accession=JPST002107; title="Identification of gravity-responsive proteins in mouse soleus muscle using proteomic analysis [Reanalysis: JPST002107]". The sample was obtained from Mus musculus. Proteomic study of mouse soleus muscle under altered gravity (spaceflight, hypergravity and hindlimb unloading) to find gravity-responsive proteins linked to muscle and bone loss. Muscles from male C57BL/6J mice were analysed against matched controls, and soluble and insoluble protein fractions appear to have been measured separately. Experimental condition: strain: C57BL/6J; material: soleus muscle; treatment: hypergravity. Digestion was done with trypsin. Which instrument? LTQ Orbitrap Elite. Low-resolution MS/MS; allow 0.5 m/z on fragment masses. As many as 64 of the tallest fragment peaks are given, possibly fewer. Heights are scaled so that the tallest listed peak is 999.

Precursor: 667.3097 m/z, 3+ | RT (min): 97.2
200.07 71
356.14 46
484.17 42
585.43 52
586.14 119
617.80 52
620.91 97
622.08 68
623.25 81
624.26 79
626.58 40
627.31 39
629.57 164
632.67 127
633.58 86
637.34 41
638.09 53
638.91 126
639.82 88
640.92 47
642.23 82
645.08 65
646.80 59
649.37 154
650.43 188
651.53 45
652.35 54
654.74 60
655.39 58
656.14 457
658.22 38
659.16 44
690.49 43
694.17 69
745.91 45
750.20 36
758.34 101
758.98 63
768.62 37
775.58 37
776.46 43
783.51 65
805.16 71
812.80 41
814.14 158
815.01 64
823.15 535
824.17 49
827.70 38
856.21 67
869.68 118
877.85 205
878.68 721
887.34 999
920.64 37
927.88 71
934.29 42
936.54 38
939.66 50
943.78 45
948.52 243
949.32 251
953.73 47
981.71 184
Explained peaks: 690.49 [y7]; 637.34 [y12++]; 758.34 [y14++ +EI]; 823.15 [y15++ +E]; 887.34 [y16++ +Q]; 356.14 [b3 +NLQ]; 656.14 [b11++]; 776.46 [b13++ +QL]; 877.85 [y16-H2O++]; 949.32 [b8-H2O]; 200.07 [a2]
Peptide call: NLQEEISDLTEQLGSTGK with a calcium ion in place of two protons (+37.947 Da); the site is not settled
Certainty: 90%
Source protein: Myosin-7 (Myh7, Q91Z83)
Protein's organism: Mus musculus